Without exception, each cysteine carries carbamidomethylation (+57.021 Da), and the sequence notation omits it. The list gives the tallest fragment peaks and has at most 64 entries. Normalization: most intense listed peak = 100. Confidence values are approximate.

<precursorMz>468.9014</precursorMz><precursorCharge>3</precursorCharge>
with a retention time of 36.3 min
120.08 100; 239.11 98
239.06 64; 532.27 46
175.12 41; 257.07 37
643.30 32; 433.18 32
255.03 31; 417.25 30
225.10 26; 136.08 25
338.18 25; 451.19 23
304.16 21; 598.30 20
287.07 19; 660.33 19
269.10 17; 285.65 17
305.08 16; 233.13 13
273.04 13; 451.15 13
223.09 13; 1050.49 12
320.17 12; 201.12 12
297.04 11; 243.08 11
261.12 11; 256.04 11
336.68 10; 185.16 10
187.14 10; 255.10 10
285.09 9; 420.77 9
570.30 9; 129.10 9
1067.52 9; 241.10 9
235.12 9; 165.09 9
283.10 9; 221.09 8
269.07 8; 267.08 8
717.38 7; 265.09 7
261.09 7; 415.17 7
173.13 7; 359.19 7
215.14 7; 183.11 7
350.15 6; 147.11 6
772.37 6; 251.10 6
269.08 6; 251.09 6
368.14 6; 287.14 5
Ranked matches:
1. LSHPYFQDLER, secure, 99%
Mods: none
Theoretical neutral mass: 1403.6834 Da
Bonds covered: 8 of 10
From protein: Cyclin-dependent kinase 6 (CDK6, Q00534)
Location: 295-305
Taxon: Homo sapiens
Cleavage: one end was not made by the enzyme
Order not shown by the fragments: L1-S2, P4-Y5
Explained peaks: 175.12 is y1+ | 304.16 is y2+ | 417.25 is y3+ | 532.27 is y4+ | 660.33 is y5+ | 1067.52 is y8+ | 201.12 is b2+ | 338.18 is b3+ | 598.30 is b5+ | 287.14 is y2-NH3+ | 643.30 is y5-NH3+ | 1050.49 is y8-NH3+ | 183.11 is b2-H2O+ | 320.17 is b3-H2O+ | 173.13 is a2+ | 570.30 is a5+ | 120.08 is F immonium | 136.08 is Y immonium

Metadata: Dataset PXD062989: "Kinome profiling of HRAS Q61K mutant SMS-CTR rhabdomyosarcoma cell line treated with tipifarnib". This one is from Homo sapiens. For digestion, trypsin was used. How were the spectra acquired? On Q Exactive HF, using HCD.